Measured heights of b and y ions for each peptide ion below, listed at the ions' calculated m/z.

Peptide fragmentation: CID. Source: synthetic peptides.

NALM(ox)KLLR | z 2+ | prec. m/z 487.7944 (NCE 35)
175.119 [21%] <y1>
186.087 [17%] <b2>
265.195 [1%] <y4^2>
288.203 [32%] <y2>
299.171 [43%] <b3>
338.712 [9%] <y5^2>
344.197 [1%] <b6^2>
395.254 [100%] <y6^2>
401.287 [40%] <y3>
430.773 [46%] <y7^2>
446.207 [18%] <b4>
529.382 [47%] <y4>
574.302 [4%] <b5>
676.417 [84%] <y5>
687.386 [13%] <b6>
789.502 [56%] <y6>
800.470 [19%] <b7>
860.539 [2%] <y7>

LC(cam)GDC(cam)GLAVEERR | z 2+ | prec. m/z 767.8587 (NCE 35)
274.122 [1%] <b2>
331.143 [13%] <b3>
331.220 [13%] <y2>
380.209 [1%] <y6^2>
436.751 [1%] <y7^2>
446.170 [1%] <b4>
460.263 [7%] <y3>
465.262 [2%] <y8^2>
545.277 [100%] <y9^2>
589.305 [2%] <y4>
602.791 [2%] <y10^2>
606.201 [1%] <b5>
631.301 [7%] <y11^2>
663.223 [2%] <b6>
688.374 [2%] <y5>
711.317 [4%] <y12^2>
759.411 [14%] <y6>
776.307 [1%] <b7>
847.344 [2%] <b8>
872.495 [1%] <y7>
929.516 [2%] <y8>
946.412 [2%] <b9>
1075.455 [3%] <b10>
1089.547 [1%] <y9>
1204.497 [3%] <b11>
1204.574 [3%] <y10>
1261.595 [1%] <y11>
1360.598 [4%] <b12>

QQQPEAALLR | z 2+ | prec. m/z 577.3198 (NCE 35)
175.119 [8%] <y1>
257.124 [8%] <b2>
272.184 [2%] <y5^2>
288.203 [22%] <y2>
385.183 [18%] <b3>
385.232 [18%] <y7^2>
401.287 [21%] <y3>
449.261 [15%] <y8^2>
472.324 [29%] <y4>
482.236 [3%] <b4>
513.291 [3%] <y9^2>
543.361 [14%] <y5>
611.278 [4%] <b5>
672.404 [5%] <y6>
682.315 [1%] <b6>
753.353 [2%] <b7>
769.457 [100%] <y7>
866.437 [4%] <b8>
897.515 [17%] <y8>
979.521 [7%] <b9>
1025.574 [12%] <y9>

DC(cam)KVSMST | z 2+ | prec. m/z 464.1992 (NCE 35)
207.098 [35%] <y2>
252.118 [2%] <b4^2>
276.065 [58%] <b2>
295.634 [2%] <b5^2>
338.138 [20%] <y3>
361.154 [8%] <b6^2>
404.160 [71%] <b3>
404.670 [71%] <b7^2>
425.170 [72%] <y4>
503.228 [56%] <b4>
524.238 [40%] <y5>
590.260 [51%] <b5>
652.333 [100%] <y6>
721.301 [99%] <b6>
808.333 [83%] <b7>
812.364 [1%] <y7>

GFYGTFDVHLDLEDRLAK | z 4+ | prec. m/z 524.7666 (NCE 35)
166.121 [1%] <y3^2>
201.459 [1%] <y5^3>
205.097 [86%] <b2>
218.150 [1%] <y2>
244.171 [7%] <y4^2>
244.473 [7%] <y6^3>
282.168 [1%] <y7^3>
301.685 [13%] <y5^2>
320.510 [1%] <y8^3>
331.234 [1%] <y3>
358.205 [1%] <y9^3>
366.206 [2%] <y6^2>
368.160 [46%] <b3>
403.891 [6%] <y10^3>
422.748 [20%] <y7^2>
425.182 [11%] <b4>
436.914 [100%] <y11^3>
480.261 [4%] <y8^2>
487.335 [12%] <y4>
512.730 [3%] <b9^2>
536.803 [8%] <y9^2>
569.272 [3%] <b10^2>
589.278 [2%] <b15^3>
602.362 [2%] <y5>
605.333 [12%] <y10^2>
650.651 [3%] <b17^3>
673.298 [6%] <b6>
680.346 [3%] <y17^3>
683.327 [3%] <b12^2>
712.381 [15%] <y12^2>
731.405 [7%] <y6>
747.849 [4%] <b13^2>
785.915 [22%] <y13^2>
788.325 [8%] <b7>
805.362 [2%] <b14^2>
836.439 [15%] <y14^2>
864.949 [4%] <y15^2>
883.413 [1%] <b15^2>
887.393 [1%] <b8>
959.516 [1%] <y8>
975.473 [1%] <b17^2>
1024.452 [1%] <b9>
1072.600 [1%] <y9>
1252.563 [1%] <b11>
1365.647 [1%] <b12>

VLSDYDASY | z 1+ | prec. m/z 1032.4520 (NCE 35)
300.192 [1%] <b3>
340.150 [1%] <y3>
415.219 [5%] <b4>
455.177 [1%] <y4>
578.282 [19%] <b5>
618.241 [8%] <y5>
693.309 [40%] <b6>
733.268 [5%] <y6>
764.346 [100%] <b7>
820.300 [24%] <y7>
851.378 [92%] <b8>
933.384 [2%] <y8>

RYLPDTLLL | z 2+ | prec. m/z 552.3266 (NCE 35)
245.186 [7%] <y2>
320.172 [1%] <b2>
358.270 [1%] <y3>
373.695 [1%] <b6^2>
430.237 [21%] <b7^2>
433.256 [5%] <b3>
459.318 [1%] <y4>
486.779 [100%] <b8^2>
530.309 [2%] <b4>
574.345 [1%] <y5>
645.336 [1%] <b5>
671.397 [4%] <y6>
746.383 [2%] <b6>
784.482 [1%] <y7>
859.467 [31%] <b7>
947.545 [1%] <y8>
972.551 [7%] <b8>

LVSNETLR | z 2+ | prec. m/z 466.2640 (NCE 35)
175.119 [2%] <y1>
213.160 [22%] <b2>
288.203 [2%] <y2>
300.192 [2%] <b3>
360.188 [3%] <y6^2>
389.251 [5%] <y3>
409.722 [2%] <y7^2>
414.235 [2%] <b4>
518.293 [2%] <y4>
543.277 [2%] <b5>
632.336 [4%] <y5>
644.325 [1%] <b6>
719.368 [100%] <y6>
757.409 [1%] <b7>
818.437 [3%] <y7>

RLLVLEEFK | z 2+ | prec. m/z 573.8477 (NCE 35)
270.192 [1%] <b2>
294.181 [31%] <y2>
298.218 [1%] <b5^2>
333.179 [1%] <y5^2>
362.739 [1%] <b6^2>
382.713 [1%] <y6^2>
383.277 [3%] <b3>
423.224 [16%] <y3>
427.261 [2%] <b7^2>
439.255 [1%] <y7^2>
482.345 [13%] <b4>
495.797 [1%] <y8^2>
552.266 [11%] <y4>
595.429 [17%] <b5>
665.350 [7%] <y5>
724.472 [46%] <b6>
764.419 [3%] <y6>
853.514 [100%] <b7>
877.503 [3%] <y7>
990.587 [3%] <y8>
1000.583 [42%] <b8>

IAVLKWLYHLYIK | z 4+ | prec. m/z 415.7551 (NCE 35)
147.113 [5%] <y1>
185.128 [78%] <b2>
212.134 [1%] <y3^2>
225.139 [1%] <y5^3>
260.197 [5%] <y2>
263.192 [5%] <b5^2>
268.676 [15%] <y4^2>
279.494 [1%] <y6^3>
284.197 [21%] <b3>
317.188 [2%] <y7^3>
337.205 [12%] <y5^2>
356.231 [4%] <b6^2>
375.559 [7%] <b9^3>
379.215 [61%] <y8^3>
397.281 [34%] <b4>
418.737 [3%] <y6^2>
421.913 [9%] <y9^3>
423.260 [13%] <y3>
459.608 [100%] <y10^3>
467.608 [1%] <b11^3>
475.279 [12%] <y7^2>
492.631 [12%] <y11^3>
505.303 [1%] <b12^3>
525.376 [7%] <b5>
536.344 [18%] <y4>
562.834 [18%] <b9^2>
568.319 [61%] <y8^2>
619.376 [3%] <b10^2>
632.366 [48%] <y9^2>
673.403 [10%] <y5>
688.908 [53%] <y10^2>
700.908 [22%] <b11^2>
711.455 [4%] <b6>
738.442 [1%] <y11^2>
757.450 [1%] <b12^2>
824.539 [1%] <b7>
836.466 [4%] <y6>
949.551 [1%] <y7>
987.603 [2%] <b8>
1124.661 [1%] <b9>
1135.630 [1%] <y8>